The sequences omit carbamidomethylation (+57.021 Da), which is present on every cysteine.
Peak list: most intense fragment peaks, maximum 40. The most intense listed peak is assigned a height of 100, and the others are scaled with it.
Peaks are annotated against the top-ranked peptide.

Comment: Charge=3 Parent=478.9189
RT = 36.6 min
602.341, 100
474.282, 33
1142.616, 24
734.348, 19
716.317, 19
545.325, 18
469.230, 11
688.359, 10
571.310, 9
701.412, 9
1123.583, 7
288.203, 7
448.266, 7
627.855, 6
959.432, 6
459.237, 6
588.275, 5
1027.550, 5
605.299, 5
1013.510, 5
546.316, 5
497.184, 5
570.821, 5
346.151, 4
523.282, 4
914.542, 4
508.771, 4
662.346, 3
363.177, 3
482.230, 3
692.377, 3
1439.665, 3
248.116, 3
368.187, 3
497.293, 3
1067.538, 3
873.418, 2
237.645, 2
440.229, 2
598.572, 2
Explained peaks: 288.20: y2 +LR | 474.28: y3 +W | 237.65: y3²⁺ | 545.33: y4 +A | 602.34: y5 +G | 701.41: y6 +V | 363.18: b3 +QHP | 605.30: b5 +IE | 734.35: b6 +E | 248.12: b2-H2O | 346.15: b3-NH3 | 459.24: b4-NH3 | 588.28: b5-NH3 | 873.42: b8-NH3 | 469.23: int(PIEE)
Candidate: QHPIEEVGAWLR, 99%
Molecular formula: C65H99N19O18
Calculated monoisotopic mass: 1433.7415 Da
Error: -4.6 ppm
Intensity explained: 61%
Backbone bonds with an ion: 7 of 11
Protein match: Ketol-acid reductoisomerase (NADP(+)) (ilvC, A5FFY3)
Residues: 468-479
Protein's organism: Flavobacterium johnsoniae

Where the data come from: Biological source: Flavobacterium johnsoniae. The digestion used trypsin. The spectra were recorded on timsTOF Pro.